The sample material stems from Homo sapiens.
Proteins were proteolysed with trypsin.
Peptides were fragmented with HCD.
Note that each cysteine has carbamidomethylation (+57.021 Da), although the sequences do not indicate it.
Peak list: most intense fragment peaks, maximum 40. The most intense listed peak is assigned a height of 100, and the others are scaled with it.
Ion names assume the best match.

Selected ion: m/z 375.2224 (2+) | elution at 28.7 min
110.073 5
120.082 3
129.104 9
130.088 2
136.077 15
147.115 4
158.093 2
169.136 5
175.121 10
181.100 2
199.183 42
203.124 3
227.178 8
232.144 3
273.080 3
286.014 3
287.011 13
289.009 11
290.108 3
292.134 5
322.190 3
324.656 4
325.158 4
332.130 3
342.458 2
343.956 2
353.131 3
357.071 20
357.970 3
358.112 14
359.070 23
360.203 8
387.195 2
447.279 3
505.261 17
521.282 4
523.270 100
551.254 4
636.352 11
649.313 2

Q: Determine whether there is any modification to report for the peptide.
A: None to report.

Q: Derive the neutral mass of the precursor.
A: 748.430 Da. Working: subtract the proton mass 1.00728 from the m/z, then multiply by 2.

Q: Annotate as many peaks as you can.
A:
m/z 175.121: y1
m/z 232.144: y2
m/z 360.203: y3
m/z 523.270: y4
m/z 636.352: y5
m/z 227.178: b2
m/z 158.093: y1-NH3
m/z 505.261: y4-H2O
m/z 199.183: a2
m/z 292.134: internal YQ
m/z 136.077: immonium Y

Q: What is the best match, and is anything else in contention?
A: LIYQGR
P(correct): 0.98
Could also be: none in contention

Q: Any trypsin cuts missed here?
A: Zero.

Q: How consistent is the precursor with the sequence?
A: The m/z calculates to 375.2189, so the error is +9.4 ppm.